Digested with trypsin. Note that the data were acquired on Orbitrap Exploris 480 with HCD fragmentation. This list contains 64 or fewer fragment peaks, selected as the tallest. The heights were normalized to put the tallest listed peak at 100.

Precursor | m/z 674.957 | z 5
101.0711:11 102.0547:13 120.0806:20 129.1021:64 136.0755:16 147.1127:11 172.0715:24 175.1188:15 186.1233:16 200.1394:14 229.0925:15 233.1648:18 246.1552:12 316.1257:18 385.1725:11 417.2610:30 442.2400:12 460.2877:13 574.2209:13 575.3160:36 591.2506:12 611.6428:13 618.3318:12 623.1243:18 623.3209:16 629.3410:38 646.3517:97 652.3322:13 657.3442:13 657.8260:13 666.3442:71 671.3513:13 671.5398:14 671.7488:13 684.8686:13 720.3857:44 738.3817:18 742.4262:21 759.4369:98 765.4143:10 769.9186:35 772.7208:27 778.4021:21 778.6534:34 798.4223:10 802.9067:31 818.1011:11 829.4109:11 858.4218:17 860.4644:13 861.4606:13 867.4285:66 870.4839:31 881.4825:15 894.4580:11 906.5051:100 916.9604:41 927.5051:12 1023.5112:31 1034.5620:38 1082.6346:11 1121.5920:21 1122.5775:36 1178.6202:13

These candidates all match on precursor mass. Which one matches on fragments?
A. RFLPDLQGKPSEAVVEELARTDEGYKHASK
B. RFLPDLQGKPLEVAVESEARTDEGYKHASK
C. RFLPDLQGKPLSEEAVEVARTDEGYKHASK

A fits best.

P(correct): 99%
Matched peaks:
* 147.1127 = y1
* 442.2400 = y4
* 738.3817 = y13(2+)
* 802.9067 = y14(2+)
* 867.4285 = y15(2+)
* 916.9604 = y16(2+)
* 611.6428 = y16(3+)
* 772.7208 = y21(3+)
* 417.2610 = b3
* 629.3410 = b5
* 742.4262 = b6
* 870.4839 = b7
* 927.5051 = b8
* 684.8686 = b12(2+)
* 720.3857 = b13(2+)
* 769.9186 = b14(2+)
* 818.1011 = b22(3+)
* 129.1021 = y1-H2O
* 858.4218 = y15-H2O(2+)
* 671.3513 = p-H2O(5+)
* 385.1725 = PSEA internal
* 101.0711 = immonium Q
* 102.0547 = immonium E
* 120.0806 = immonium F
* 136.0755 = immonium Y